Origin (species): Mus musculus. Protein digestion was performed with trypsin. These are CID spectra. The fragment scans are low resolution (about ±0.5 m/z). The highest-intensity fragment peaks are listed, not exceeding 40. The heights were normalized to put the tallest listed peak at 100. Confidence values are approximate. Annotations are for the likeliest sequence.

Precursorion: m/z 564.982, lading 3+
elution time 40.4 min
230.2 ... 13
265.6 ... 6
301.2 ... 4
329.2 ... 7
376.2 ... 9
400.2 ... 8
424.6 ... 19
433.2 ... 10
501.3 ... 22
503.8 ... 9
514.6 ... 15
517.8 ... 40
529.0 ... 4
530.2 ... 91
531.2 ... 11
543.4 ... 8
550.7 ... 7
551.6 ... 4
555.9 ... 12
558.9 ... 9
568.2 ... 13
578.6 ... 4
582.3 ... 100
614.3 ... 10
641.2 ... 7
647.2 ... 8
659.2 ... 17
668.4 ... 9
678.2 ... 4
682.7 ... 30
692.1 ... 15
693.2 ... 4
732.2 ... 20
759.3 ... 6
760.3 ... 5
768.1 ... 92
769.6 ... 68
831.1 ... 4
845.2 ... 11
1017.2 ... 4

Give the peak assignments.
ion	m/z
y1	376.2
y2	433.2
y3	530.2
y3++	265.6
y6	845.2
y7++	501.3
y9++	647.2
y10++	682.7
b1	329.2
b2	400.2
b4	692.1
b5++	424.6
b7++	517.8
b8++	582.3
y4-H2O	641.2
a1	301.2
y4 or b10++	659.2
prec-H2O+++	558.9
y3 iso1	531.2
b4 iso1	693.2

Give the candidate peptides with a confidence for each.
[TMT6plex]-VAYERGEEPGK[TMT6plex] - 0.99

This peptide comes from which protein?
ATP-dependent RNA helicase A (Dhx9, O70133), residues 459 to 469.